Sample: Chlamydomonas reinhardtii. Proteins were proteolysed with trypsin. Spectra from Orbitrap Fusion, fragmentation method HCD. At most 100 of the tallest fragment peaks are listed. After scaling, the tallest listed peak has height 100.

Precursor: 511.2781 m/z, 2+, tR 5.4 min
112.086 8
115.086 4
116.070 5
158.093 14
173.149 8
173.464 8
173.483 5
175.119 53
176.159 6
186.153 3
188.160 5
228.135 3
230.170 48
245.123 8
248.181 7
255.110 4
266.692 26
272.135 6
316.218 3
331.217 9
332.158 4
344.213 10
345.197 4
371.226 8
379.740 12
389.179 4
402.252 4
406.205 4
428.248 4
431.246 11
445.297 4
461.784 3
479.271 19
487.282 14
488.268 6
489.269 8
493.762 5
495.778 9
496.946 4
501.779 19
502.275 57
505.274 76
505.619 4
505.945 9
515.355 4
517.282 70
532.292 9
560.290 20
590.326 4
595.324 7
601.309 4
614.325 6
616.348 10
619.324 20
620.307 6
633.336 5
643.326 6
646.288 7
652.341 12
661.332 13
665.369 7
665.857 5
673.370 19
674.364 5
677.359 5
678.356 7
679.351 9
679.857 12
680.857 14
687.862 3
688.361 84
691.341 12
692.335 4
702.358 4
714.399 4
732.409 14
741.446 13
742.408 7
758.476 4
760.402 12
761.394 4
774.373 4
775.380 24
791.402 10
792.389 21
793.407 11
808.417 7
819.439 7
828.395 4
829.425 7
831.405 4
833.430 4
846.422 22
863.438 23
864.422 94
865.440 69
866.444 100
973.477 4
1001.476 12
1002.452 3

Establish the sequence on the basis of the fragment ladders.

Precursor m/z 511.2781, charge 2+, neutral mass 1020.542 Da.

The y ions, taken from the C-terminus, build up from water plus a proton (19.018):
y1 175.119: +156.101 = R
y? 406.205: +231.086 = a gap (could be A + C(+57.02), in either order)
y? 505.274: +99.069 = V
y? 620.307: +115.033 = D
y? 691.341: +71.034 = A
MH+ - last y ion: 330.21 = T with the terminal +229.16

b series from the N-terminal end, starting value H+ (1.007):
b1 331.217: +330.210 = T with the terminal +229.16
b2 402.252: +71.035 = A
b3 517.282: +115.030 = D
b4 616.348: +99.066 = V
b5 673.370: +57.022 = G
b6 760.402: +87.032 = S
From: last b ion; to: whole peptide (MH+ - H2O); difference: 243.14 = a gap (could be R + S, in either order)

Given the precursor mass, the b ion at 760.402 and the y ion at 175.119 break bonds that are 87.04 apart: S

The peptide matched here is (tmt)-TADVGSSR; its mass is calculated as 1020.540 Da.

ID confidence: high
Peak assignments: imm(R-NH3) at 112.086, y1-NH3+ at 158.093, y1+ at 175.119, cleaved tag at 230.170, y2-NH3+ at 245.123, b1+ at 331.217, y3-NH3+ at 332.158, y4-NH3+ at 389.179, b2+ at 402.252, y4+ at 406.205, parent-H2O++ at 502.275, y5+ at 505.274, b3+ at 517.282, b4+ at 616.348, y6+ at 620.307, b5+ at 673.370, y7+ at 691.341, a6+ at 732.409, b6+ at 760.402, b7-H2O+ at 829.425